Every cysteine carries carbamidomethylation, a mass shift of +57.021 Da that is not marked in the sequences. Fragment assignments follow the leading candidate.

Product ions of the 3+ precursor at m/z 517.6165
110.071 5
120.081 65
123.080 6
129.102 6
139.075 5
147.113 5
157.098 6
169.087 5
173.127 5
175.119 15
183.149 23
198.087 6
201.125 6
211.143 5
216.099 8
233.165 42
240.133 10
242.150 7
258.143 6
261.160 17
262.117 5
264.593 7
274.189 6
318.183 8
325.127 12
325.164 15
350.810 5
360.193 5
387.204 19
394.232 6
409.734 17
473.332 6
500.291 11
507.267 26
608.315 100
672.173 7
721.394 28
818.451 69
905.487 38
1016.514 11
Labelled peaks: 120.08 imm F, 173.13 internal SI-CO, 175.12 y1, 183.15 internal PI-CO, 198.09 internal QS-H2O, 201.13 internal SI, 211.14 internal PI, 216.10 internal QS, 233.17 a2, 240.13 internal LGS-H2O, 242.15 internal IQ, 258.14 internal LGS, 261.16 b2, 262.12 internal NF, 318.18 b3, 387.20 b4-H2O, 409.73 y7^2, 500.29 b5-H2O, 507.27 y4, 608.32 y5, 721.39 y6, 818.45 y7, 905.49 y8, 1016.51 y9-NH3
Plausible peptides:
1. FLGSIQSPITNFAR: 99%
Mods: none
Chemical formula: C71H111N19O20
Monoisotopic mass: 1549.8253 Da
Explained intensity: 84%
Cleavages seen: 8 of 13
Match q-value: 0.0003
Taxon: Anaerostipes caccae
Order not shown by the fragments: F1-L2, S4-Q6, N11-A13

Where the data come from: Species listed for the study: Anaerostipes caccae and Pseudoramibacter alactolyticus. Sample details: material: cells; time: mid-exponential phase. The proteins were cleaved with trypsin. Instrument: Q Exactive; fragmentation: HCD.